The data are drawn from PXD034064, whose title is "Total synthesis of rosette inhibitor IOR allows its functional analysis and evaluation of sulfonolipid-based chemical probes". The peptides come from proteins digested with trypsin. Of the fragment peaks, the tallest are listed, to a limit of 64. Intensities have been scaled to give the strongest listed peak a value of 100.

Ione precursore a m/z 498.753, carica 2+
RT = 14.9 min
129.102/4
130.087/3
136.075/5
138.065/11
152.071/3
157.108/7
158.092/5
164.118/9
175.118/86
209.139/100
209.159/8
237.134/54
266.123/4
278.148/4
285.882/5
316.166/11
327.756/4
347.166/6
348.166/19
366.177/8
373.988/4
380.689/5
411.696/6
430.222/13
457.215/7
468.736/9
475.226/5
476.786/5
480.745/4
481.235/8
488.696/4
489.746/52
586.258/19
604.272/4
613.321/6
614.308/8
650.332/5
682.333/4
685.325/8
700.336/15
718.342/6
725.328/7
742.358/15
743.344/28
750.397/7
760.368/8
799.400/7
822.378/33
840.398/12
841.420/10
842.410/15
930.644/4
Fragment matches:
  175.118 y1
  347.166 y3
  316.166 y6^2
  760.368 y7
  380.689 y7^2
  430.222 y8^2
  237.134 b2
  366.177 b3
  650.332 b6
  822.378 b8
  411.696 b8^2
  157.108 y1-18
  158.092 y1-17
  613.321 y6-18
  742.358 y7-18
  743.344 y7-17
  841.420 y8-18
  842.410 y8-17
  348.166 b3-18
  209.139 a2
  489.746 precursor-18^2
Best match: HVEAGRGDR - high, 95%
Elemental formula: C39H65N17O14 | Bonds covered: 5 of 8 | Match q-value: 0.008 | Protein match: acetate--CoA ligase (PTSG_13092, F2UQ76) | Order taken from the database: A4-R6, G7-D8